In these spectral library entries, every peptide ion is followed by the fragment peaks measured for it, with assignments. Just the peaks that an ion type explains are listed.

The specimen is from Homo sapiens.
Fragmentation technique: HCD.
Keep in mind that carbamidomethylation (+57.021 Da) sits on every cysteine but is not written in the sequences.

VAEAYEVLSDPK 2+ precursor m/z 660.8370
BEGIN PEAKS
129.1023 <26> <y1-H2O>
130.0865 <6> <y1-NH3>
136.0757 <26> <imm. Y>
143.1179 <47> <a2>
147.1127 <10> <y1>
171.1128 <54> <b2>
173.0921 <7> <internal AE-CO>
183.0765 <4> <internal AE-H2O>
183.1129 <3> <internal LS-H2O>
201.0869 <23> <internal AE>
201.1229 <3> <internal LS>
207.1127 <7> <internal AY-CO>
213.1594 <2> <internal VL>
226.1549 <23> <y2-H2O>
227.1394 <2> <y2-NH3>
229.1176 <4> <internal EV>
235.1073 <6> <internal AY>
244.1655 <100> <y2>
265.1180 <3> <internal YE-CO>
272.1242 <18> <internal AEA>
272.1601 <3> <a3>
282.1448 <2> <b3-H2O>
293.1129 <20> <internal YE>
300.1552 <17> <b3>
346.1393 <6> <internal EAY-H2O>
359.1928 <5> <y3>
364.1499 <7> <internal EAY>
371.1915 <6> <b4>
392.1820 <13> <internal YEV>
415.2186 <4> <internal VLSD>
446.2238 <11> <y4>
463.2193 <6> <internal AYEV>
505.2669 <3> <internal YEVL>
559.3085 <20> <y5>
658.3760 <21> <y6>
663.2957 <3> <b6>
787.4189 <16> <y7>
950.4841 <19> <y8>
1021.5212 <15> <y9>
1150.5623 <7> <y10>
1221.5958 <4> <y11>
END PEAKS
Confidence: 0.99

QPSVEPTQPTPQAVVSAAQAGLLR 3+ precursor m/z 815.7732
BEGIN PEAKS
101.0713 <10> <a1>
159.1125 <25> <internal SV-CO>
171.1129 <22> <internal AV>
175.1191 <24> <y1>
187.1082 <21> <internal SV>
198.1238 <13> <a2>
199.1071 <13> <internal PT>
200.1027 <7> <internal QA>
208.1077 <8> <b2-H2O>
209.0925 <12> <b2-NH3>
226.1185 <93> <b2>
230.1143 <8> <internal TQ>
297.1554 <71> <internal PQA>
309.1552 <10> <internal PTQ-H2O>
327.1667 <26> <internal PTQ>
395.1925 <23> <b4-NH3>
396.2266 <39> <internal PQAV>
458.3085 <29> <y4>
523.2497 <8> <b5-H2O>
524.2351 <31> <b5-NH3>
529.3454 <12> <y5>
541.2631 <10> <b5>
657.4056 <25> <y6>
728.4412 <48> <y7>
739.3688 <12> <b7>
799.4755 <45> <y8>
849.4101 <31> <b8-H2O>
867.4208 <34> <b8>
886.5112 <100> <y9>
985.5776 <73> <y10>
1047.5056 <10> <b10-H2O>
1065.5170 <27> <b10>
1084.6439 <40> <y11>
1155.6765 <29> <y12>
END PEAKS
Confidence: 0.99

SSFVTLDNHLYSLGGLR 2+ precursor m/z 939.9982
BEGIN PEAKS
120.0820 <71> <imm. F>
136.0771 <8> <imm. Y>
175.0731 <7> <b2>
175.1205 <22> <y1>
201.1249 <8> <internal VT>
219.1513 <13> <internal FV-CO>
247.1459 <5> <internal FV>
304.1318 <97> <b3-H2O>
322.1424 <69> <b3>
330.1864 <8> <internal FVT-H2O>
345.2277 <10> <y3>
348.1958 <7> <internal FVT>
393.2171 <17> <a4>
402.2494 <36> <y4>
421.2115 <27> <b4>
504.2499 <28> <b5-H2O>
508.2920 <8> <y9^2>
515.3346 <16> <y5>
522.2601 <21> <b5>
565.3165 <11> <y10^2>
602.3676 <61> <y6>
617.3370 <12> <b6-H2O>
622.8282 <12> <y11^2>
679.3717 <22> <y12^2>
721.3868 <13> <y13-NH3^2>
729.8947 <54> <y13^2>
765.4322 <100> <y7>
770.9230 <10> <y14-NH3^2>
779.4307 <24> <y14^2>
779.9291 <28> <y14^2 iso1>
844.4594 <6> <y15-NH3^2>
852.9637 <22> <y15^2>
878.5164 <72> <y8>
896.4828 <6> <y16^2>
930.9925 <26> <p-H2O^2>
931.4893 <56> <p-NH3^2>
973.4786 <12> <a9>
1001.4756 <25> <b9>
1015.5765 <53> <y9>
1086.5662 <7> <a10>
1112.6012 <6> <y10-NH3>
1114.5640 <17> <b10>
1129.6215 <68> <y10>
1227.6262 <9> <y11-NH3>
1244.6499 <91> <y11>
1277.6271 <10> <b11>
1340.7046 <6> <y12-NH3>
1357.7330 <52> <y12>
1441.7571 <13> <y13-NH3>
1458.7831 <89> <y13>
1557.8488 <10> <y14>
END PEAKS
Confidence: 0.99